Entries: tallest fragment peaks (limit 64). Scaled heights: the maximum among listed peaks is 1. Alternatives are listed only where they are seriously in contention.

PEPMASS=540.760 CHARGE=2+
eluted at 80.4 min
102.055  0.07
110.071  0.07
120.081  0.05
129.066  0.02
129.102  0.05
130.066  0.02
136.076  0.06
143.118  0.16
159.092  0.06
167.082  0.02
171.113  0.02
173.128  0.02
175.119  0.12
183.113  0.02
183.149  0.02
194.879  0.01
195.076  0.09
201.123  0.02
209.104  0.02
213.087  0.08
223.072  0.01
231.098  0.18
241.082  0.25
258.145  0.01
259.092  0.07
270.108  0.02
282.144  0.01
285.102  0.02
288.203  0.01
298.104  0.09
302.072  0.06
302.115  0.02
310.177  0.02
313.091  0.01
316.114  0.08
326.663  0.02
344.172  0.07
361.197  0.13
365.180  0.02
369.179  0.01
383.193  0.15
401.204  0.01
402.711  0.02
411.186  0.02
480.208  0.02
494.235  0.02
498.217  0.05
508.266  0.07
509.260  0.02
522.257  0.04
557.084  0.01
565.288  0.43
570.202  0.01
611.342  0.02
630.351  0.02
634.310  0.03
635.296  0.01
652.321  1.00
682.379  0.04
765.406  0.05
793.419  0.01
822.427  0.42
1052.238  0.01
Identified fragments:
  175.119 y1 +R
  361.197 y2 +W
  508.266 y3 +F
  565.288 y4 +G
  652.321 y5 +S
  326.663 y5^2+
  765.406 y6 +L
  822.427 y7 +G
  259.092 b2 +EE
  316.114 b3 +G
  344.172 y2-NH3
  634.310 y5-H2O
  635.296 y5-NH3
  402.711 y7-H2O^2+
  241.082 b2-H2O
  298.104 b3-H2O
  411.186 b4-H2O
  498.217 b5-H2O
  102.055 a1
  231.098 a2
  143.118 internal GL-CO
  171.113 internal GL
  173.128 internal LS-CO
  183.113 internal LS-H2O
  201.123 internal LS
  258.145 internal GLS
  120.081 immonium F
  159.092 immonium W
Possible identities:
1) EEGLSGFWR - 99%
Matched intensity: 77%
Bond coverage: 7 of 8
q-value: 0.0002
Precursor neutral mass: 1079.505 Da

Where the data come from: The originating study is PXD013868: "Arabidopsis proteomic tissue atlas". Derived from Arabidopsis thaliana. Proteolysis: trypsin. Instrument and fragmentation method: Q Exactive HF, HCD.